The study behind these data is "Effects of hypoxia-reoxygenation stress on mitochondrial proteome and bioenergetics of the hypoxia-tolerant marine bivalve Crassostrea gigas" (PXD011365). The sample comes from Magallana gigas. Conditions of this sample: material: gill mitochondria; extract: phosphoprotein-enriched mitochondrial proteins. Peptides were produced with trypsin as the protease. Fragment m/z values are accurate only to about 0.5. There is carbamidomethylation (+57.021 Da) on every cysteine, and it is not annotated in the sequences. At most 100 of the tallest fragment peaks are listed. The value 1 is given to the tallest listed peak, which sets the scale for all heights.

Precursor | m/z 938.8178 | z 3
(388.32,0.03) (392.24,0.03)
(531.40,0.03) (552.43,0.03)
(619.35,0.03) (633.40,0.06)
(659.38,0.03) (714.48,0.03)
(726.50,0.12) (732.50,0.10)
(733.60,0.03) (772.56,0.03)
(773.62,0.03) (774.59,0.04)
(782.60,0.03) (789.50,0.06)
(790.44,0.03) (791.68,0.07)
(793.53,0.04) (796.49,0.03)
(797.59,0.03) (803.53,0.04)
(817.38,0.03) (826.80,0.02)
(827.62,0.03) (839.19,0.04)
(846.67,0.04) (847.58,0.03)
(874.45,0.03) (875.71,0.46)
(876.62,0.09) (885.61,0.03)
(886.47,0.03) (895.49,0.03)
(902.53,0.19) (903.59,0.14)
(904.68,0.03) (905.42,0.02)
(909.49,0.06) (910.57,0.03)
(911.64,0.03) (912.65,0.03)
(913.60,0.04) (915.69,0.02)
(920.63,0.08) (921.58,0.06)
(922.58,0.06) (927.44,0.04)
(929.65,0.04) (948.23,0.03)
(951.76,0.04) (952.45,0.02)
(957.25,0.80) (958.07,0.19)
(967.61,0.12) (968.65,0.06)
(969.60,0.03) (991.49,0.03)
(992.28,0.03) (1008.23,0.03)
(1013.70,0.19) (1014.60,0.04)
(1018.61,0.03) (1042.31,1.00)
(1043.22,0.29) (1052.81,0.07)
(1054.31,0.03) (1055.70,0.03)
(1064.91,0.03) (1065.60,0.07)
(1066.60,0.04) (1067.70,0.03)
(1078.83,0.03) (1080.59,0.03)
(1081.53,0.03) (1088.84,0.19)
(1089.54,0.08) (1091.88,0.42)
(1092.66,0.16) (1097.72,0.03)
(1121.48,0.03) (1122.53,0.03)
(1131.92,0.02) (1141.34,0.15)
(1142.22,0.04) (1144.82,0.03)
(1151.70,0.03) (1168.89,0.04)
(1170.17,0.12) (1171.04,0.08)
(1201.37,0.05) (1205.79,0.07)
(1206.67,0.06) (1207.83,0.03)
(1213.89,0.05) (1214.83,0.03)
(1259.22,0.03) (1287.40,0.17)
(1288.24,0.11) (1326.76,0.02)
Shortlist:
- IQYEVVGIYPAPSFFDVDKDSGVIR: confident
PTMs: none | Molecular formula: C131H196N30O39 | Explained intensity: 49% | Bonds covered: 8 of 24 | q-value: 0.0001 | From protein: Protocadherin Fat 4 (CGI_10011029, K1QB61) | Residues the ladder does not order: I1-Q2, Y3-E4, P10-D20, S21-R25
Ions assigned: 531.40: y(5) | 633.40: b(5) | 732.50: b(6) | 733.60: b(6) M+1 | 789.50: b(7) | 790.44: b(7) M+1 | 875.71: y(16) 2+ | 902.53: b(8) | 903.59: b(8) M+1 | 957.25: y(17) 2+ | 1013.70: y(18) 2+ | 1042.31: y(19) 2+ | 1065.60: b(9) | 1066.60: b(9) M+1 | 1091.88: y(20) 2+ | 1141.34: y(21) 2+ | 1287.40: y(23) 2+